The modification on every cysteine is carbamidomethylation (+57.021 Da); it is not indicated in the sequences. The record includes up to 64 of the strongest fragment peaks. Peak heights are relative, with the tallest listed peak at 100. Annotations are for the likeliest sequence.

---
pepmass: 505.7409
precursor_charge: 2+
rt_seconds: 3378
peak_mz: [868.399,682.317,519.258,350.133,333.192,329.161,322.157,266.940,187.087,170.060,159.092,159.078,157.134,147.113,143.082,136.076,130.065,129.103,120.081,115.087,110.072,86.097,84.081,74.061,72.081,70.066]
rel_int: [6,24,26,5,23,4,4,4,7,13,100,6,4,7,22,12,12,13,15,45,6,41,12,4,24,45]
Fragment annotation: y1 +K (147.11), y2 +W (333.19), y4 +GE (519.26), y5 +Y (682.32), y6 +W (868.40), b2 +AA (143.08), b3 +W (329.16), y1-H2O (129.10), a2 (115.09), int YGE (350.13), immonium K-NH3 (84.08), immonium Y (136.08), immonium W (159.09)
Shortlist:
  AAWYGEWK (99%)
Calculated monoisotopic mass: 1009.4658 Da
Error: +1.5 ppm
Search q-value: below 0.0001
Order taken from the database: G5-E6

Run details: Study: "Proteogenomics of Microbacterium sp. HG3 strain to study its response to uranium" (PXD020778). Source organism: Microbacterium sp. Experimental condition: strain: HG3. The digestion used trypsin. MS used: Q Exactive HF.